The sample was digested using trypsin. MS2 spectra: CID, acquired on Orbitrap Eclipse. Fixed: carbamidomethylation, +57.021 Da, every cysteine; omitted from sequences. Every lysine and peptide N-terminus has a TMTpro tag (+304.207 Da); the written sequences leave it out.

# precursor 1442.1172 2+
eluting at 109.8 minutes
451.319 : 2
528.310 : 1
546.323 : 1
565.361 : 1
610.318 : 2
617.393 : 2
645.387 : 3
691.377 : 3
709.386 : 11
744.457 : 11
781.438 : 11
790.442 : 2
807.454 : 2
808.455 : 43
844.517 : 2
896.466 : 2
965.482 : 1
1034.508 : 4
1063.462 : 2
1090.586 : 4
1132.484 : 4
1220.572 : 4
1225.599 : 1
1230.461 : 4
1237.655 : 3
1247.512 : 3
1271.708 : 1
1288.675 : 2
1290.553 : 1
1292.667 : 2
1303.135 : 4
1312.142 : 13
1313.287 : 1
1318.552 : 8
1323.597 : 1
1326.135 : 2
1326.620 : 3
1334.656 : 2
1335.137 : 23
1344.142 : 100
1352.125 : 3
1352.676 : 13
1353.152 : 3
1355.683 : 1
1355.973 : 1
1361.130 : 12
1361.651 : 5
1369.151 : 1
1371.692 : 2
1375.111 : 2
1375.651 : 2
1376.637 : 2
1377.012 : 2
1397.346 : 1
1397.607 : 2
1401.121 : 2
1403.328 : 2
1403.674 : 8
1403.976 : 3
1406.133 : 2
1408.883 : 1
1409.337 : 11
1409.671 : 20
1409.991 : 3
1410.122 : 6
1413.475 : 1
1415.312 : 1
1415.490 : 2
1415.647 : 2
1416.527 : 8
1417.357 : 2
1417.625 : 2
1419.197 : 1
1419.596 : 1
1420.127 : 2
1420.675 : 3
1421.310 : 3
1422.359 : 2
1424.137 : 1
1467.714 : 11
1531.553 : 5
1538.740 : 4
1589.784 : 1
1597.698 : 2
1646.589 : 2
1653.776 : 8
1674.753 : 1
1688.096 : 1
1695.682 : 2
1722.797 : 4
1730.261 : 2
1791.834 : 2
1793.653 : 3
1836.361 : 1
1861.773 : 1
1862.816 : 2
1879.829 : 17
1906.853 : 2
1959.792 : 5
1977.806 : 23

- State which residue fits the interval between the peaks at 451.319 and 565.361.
  They sit 114.042 apart, and that matches asparagine (N) (residue mass 114.043).

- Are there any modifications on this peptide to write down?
  Yep: oxidation on M1, phosphorylation on S14 and phosphorylation on S15.

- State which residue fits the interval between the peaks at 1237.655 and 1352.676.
  Measured gap 115.021 versus residue mass 115.027: a match to aspartate (D).

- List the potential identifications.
  1. M(+15.99)ASVVPGQFDDADS(+79.97)S(+79.97)DSENK	99%

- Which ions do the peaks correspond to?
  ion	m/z
y1	451.319
b3-CH4SO	546.323
y2	565.361
b3	610.318
b4-CH4SO	645.387
b4-H2O	691.377
b4	709.386
b5-CH4SO	744.457
y4	781.438
b5-H2O	790.442
b5	808.455
y5	896.466
y6-H3PO4	965.482
y6	1063.462
b8	1090.586
y7-H3PO4	1132.484
y7	1230.461
b9	1237.655
y8-H3PO4	1247.512
y9-H3PO4	1318.552
b10	1352.676
precursor-CH4SO(2+)	1410.122
y9	1416.527
b11	1467.714
y10	1531.553
b12	1538.740
b13-CH4SO	1589.784
y11	1646.589
b13	1653.776
y12-H3PO4	1695.682
b14-H3PO4	1722.797
y12	1793.653
y15-H3PO4	1977.806

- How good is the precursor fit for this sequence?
  Error -0.6 ppm vs. calculated m/z 1442.1181.